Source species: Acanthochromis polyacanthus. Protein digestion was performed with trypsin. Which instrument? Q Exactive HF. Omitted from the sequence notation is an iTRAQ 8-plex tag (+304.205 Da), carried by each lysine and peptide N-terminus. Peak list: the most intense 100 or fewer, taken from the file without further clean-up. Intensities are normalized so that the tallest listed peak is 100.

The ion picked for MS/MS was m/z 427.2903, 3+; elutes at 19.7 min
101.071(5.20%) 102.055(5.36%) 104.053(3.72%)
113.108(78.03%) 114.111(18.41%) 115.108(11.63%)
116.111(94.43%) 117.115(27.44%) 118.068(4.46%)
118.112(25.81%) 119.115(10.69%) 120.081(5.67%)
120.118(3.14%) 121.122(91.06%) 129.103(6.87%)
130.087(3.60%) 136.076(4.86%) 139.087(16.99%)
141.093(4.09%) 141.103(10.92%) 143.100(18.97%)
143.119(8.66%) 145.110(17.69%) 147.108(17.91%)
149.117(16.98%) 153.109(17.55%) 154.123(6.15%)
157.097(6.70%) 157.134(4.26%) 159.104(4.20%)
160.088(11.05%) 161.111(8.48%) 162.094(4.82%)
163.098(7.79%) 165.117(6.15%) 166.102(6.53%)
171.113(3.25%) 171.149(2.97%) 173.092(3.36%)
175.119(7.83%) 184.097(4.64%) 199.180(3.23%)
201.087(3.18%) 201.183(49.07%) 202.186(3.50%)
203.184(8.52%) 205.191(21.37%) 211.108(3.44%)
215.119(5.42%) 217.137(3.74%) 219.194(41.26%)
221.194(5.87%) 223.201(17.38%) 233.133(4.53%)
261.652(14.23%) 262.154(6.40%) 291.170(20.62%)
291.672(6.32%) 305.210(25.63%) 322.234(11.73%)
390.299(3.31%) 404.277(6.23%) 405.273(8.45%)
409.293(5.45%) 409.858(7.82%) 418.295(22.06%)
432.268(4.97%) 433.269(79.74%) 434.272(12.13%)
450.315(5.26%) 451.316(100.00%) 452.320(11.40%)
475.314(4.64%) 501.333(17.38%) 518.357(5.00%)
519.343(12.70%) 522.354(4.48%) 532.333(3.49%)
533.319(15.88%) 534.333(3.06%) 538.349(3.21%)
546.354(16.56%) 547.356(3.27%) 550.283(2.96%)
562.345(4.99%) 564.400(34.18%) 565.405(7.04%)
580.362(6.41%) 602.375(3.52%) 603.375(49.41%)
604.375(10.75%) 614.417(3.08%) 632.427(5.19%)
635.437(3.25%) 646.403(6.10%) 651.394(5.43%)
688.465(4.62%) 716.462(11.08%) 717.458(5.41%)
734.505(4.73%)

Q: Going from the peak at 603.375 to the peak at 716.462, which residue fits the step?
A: gap=113.087; residue=leucine or isoleucine (L/I); residue mass=113.084

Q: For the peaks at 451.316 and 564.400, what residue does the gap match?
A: The distance between the peaks is 113.084, which fits the residue mass of leucine or isoleucine (L/I), 113.084.

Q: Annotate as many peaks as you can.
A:
y1 +K	451.316
y2 +L	564.400
y4 +GI	734.505
b2 +AG	433.269
b3 +L	546.354
b4 +G	603.375
b5 +I	716.462
a2	405.273
a3	518.357
a5	688.465
tag ion	305.210
tag reporter	113.108
tag reporter	114.111
tag reporter	115.108
tag reporter	116.111
tag reporter	117.115
tag reporter	118.112
tag reporter	119.115
tag reporter	120.118
tag reporter	121.122
b2 iso1	434.272
y1 iso1	452.320
b3 iso1	547.356
y2 iso1	565.405
b4 iso1	604.375

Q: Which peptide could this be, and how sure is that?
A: AGLGILK, probability 0.95

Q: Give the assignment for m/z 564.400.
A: For m/z 564.400, the assignment is y2: the last 2 residues (LK), charge 1+.

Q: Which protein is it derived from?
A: GTP-binding protein Rhes-like (A0A3Q1EM31), residues 59 to 65.

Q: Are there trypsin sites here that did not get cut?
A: Zero missed sites.

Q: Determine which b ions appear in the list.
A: b2, b3, b4 and b5.